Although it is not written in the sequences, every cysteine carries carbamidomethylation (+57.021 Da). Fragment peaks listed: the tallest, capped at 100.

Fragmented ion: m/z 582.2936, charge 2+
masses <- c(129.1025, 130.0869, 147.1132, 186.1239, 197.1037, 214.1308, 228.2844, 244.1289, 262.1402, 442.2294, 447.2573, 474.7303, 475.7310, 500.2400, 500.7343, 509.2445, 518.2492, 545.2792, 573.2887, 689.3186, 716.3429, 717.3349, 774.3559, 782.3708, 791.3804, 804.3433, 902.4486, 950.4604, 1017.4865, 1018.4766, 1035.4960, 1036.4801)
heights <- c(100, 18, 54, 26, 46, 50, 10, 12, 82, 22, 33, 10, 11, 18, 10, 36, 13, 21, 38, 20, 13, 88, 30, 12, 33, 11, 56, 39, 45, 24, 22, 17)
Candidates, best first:
#1 GRPAYGDGKDK [0.99]
Molecular formula: C49H78N16O17; Intensity explained: 81%; Backbone bonds with an ion: 7 of 10; Measured neutral mass: 1162.573 Da; Peptide ends: one end was not made by the enzyme; Residues the ladder does not order: G1-R2, P3-A4, G6-D7
Marked peaks:
y1-H2O	129.10
y1-NH3	130.09
y1	147.11
int. GK	186.12
b2-NH3	197.10
b2	214.13
y2-H2O	244.13
y2	262.14
y4	447.26
y9^2	475.73
b10-H2O^2	500.24
b10-NH3^2	500.73
b10^2	509.24
b5	545.28
prec-H2O^2	573.29
b7	717.33
b8	774.36
y7	782.37
b9	902.45
y9	950.46
b10	1017.49

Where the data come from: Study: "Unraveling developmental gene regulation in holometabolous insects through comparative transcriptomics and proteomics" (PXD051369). In terms of species, the sample is from Bombyx mori. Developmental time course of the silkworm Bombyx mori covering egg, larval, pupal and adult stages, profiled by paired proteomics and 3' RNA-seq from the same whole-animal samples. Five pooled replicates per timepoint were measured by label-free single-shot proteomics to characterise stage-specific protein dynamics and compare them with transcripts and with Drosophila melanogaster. Conditions of this sample: material: whole animal; time: egg, freshly laid (white); stage: egg. The peptides result from digestion with trypsin. Spectra were acquired by HCD fragmentation; the instrument was Orbitrap Exploris 480.